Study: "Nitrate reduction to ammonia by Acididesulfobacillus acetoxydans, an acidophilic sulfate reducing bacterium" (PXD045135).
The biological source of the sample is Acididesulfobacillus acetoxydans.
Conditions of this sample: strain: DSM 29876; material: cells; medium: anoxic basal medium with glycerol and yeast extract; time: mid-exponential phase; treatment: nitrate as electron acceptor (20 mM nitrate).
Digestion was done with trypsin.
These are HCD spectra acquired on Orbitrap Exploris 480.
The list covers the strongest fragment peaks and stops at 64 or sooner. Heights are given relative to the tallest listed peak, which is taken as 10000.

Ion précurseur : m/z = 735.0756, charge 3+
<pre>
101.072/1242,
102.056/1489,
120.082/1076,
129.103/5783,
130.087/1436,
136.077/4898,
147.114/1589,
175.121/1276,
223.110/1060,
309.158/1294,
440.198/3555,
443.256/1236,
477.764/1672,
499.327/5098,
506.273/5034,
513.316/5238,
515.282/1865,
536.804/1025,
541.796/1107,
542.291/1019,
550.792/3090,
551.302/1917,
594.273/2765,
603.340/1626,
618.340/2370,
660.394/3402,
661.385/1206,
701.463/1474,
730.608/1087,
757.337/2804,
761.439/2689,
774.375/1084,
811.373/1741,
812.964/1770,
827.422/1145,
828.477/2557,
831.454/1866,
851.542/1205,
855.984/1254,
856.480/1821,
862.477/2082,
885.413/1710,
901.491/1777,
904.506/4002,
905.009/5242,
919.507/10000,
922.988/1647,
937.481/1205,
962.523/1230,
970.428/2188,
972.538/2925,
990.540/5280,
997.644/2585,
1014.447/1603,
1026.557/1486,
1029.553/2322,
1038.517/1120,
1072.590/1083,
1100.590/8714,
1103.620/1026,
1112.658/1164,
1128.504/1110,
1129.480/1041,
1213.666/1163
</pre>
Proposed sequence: RLNFSPLGSGALAGTTFPLQR - 0.99
Modified residues: none
Molecular formula: C99H159N29O28
Theoretical neutral mass: 2202.1909 Da
Precursor mass error: +6.4 ppm
Cleavages seen: 13 of 20
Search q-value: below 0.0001
Protein match: Argininosuccinate lyase (argH, A0A8S0WM05)
Position in protein: 188-208
Taxon: Acididesulfobacillus acetoxydans
Residues whose order the peaks leave open: R1-S5, P6-L7, P18-Q20
Peak labels:
175.121  y1
513.316  y4
660.394  y5
761.439  y6
862.477  y7
919.507  y8
990.540  y9
1103.620  y10
618.340  b5
828.477  b7
443.256  b8^2
972.538  b9
1029.553  b10
515.282  b10^2
1100.590  b11
550.792  b11^2
1213.666  b12
901.491  y8-H2O
477.764  b9-H2O^2
506.273  b10-H2O^2
541.796  b11-H2O^2
542.291  b11-NH3^2
1072.590  a11
101.072  imm. Q
120.082  imm. F